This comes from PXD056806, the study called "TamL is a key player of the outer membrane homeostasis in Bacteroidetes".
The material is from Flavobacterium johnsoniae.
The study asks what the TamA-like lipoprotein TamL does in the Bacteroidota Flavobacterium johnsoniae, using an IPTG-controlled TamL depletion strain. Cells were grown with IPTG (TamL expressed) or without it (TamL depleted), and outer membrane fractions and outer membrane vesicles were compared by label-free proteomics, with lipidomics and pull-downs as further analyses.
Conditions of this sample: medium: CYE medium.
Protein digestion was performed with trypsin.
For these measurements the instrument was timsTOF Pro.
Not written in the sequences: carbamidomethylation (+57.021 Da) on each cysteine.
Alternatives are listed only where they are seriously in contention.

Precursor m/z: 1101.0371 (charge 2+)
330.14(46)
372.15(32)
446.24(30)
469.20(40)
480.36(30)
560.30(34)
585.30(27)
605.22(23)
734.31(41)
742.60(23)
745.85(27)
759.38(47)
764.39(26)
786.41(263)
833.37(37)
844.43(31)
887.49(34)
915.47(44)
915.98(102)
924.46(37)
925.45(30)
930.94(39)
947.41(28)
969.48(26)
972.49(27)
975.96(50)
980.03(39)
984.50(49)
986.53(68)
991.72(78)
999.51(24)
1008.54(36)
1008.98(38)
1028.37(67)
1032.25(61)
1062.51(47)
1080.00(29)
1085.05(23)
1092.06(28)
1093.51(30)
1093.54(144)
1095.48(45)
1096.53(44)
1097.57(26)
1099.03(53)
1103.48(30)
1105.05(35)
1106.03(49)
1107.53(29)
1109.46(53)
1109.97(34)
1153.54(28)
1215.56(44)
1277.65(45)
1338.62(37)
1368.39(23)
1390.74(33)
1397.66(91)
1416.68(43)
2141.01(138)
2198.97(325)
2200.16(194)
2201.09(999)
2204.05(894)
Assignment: DAANPIDNLYQTVPSNDVVR - 90%
Mods: none | Molecular formula: C94H149N27O34 | Monoisotopic mass: 2200.0760 Da | Taxon: Flavobacterium johnsoniae | Neutral mass: 2200.060 Da | Residues whose order the peaks leave open: D1-A3, I6-N8, Y10-Q11, T12-V13, P14-R20
Assignments:
786.41,y7
986.53,y9
1277.65,y11
1390.74,y12
915.47,y16++
972.49,y17++
372.15,b4
469.20,b5
1215.56,b11
585.30,y5-NH3
1097.57,y10-NH3
999.51,y18-NH3++
1397.66,b13-H2O
1092.06,prec-H2O++
2201.09,prec